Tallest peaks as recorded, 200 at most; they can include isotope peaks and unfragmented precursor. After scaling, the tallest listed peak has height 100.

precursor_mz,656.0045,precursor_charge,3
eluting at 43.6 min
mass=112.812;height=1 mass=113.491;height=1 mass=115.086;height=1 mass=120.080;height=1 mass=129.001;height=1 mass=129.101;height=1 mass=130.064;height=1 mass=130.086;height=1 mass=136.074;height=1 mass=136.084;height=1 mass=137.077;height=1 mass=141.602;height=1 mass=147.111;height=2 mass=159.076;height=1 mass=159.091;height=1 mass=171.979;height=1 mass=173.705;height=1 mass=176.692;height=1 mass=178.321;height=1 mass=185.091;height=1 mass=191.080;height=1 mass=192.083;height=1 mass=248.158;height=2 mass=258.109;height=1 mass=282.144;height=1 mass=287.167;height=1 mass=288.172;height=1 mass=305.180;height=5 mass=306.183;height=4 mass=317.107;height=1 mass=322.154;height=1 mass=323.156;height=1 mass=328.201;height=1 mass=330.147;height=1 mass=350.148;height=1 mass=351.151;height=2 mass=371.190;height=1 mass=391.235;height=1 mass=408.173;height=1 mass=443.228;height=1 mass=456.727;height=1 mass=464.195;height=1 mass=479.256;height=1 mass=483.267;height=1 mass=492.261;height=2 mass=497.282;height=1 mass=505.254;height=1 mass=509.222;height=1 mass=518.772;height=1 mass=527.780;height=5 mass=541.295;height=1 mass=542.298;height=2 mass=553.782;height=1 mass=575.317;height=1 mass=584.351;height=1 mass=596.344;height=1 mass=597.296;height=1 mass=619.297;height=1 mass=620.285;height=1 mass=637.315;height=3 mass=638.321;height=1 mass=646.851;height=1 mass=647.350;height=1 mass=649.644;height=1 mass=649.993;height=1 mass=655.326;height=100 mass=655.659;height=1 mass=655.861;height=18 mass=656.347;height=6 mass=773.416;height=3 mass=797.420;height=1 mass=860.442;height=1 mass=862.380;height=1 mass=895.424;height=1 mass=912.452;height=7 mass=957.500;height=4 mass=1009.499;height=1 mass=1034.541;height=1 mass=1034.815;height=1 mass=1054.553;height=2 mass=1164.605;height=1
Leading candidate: RPTQLSNDPPSPTPSPFK 99%
Formula: C87H136N24O28
Theoretical neutral mass: 1964.9956 Da
Cleavages seen: 10 of 17
Measured neutral mass: 1964.992 Da
Order taken from the database: R1-Q4, S6-N7, P12-T13, P14-S15, P16-F17
Peak annotations: 120.080: imm. F, 129.101: y1-18, 130.086: y1-17, 147.111: y1, 185.091: internal PS, 282.144: internal PPS, 317.107: internal SND, 391.235: y3, 456.727: b8^2, 479.256: y9^2, 483.267: b4, 505.254: b9^2, 518.772: y10-18^2, 527.780: y10^2, 553.782: b10^2, 575.317: y5, 596.344: b5, 597.296: b11^2, 637.315: b12-17^2, 649.993: prec-18^3, 773.416: y7, 797.420: b7, 860.442: y8, 895.424: b8-17, 912.452: b8, 957.500: y9, 1009.499: b9, 1054.553: y10

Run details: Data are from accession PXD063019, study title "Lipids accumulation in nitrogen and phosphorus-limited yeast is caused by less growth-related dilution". Species listed for the study: Yarrowia lipolytica and Rhodotorula toruloides. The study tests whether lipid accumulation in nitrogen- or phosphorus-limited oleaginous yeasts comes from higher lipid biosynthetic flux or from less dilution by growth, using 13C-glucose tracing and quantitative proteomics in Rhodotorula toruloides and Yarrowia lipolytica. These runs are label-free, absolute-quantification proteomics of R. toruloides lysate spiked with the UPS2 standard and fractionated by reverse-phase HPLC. Conditions of this sample: strain: IFO0880; material: cells; method: label-free data-dependent acquisition, Orbitrap Fusion Lumos. Protein digestion was performed with trypsin. The data were collected using HCD fragmentation.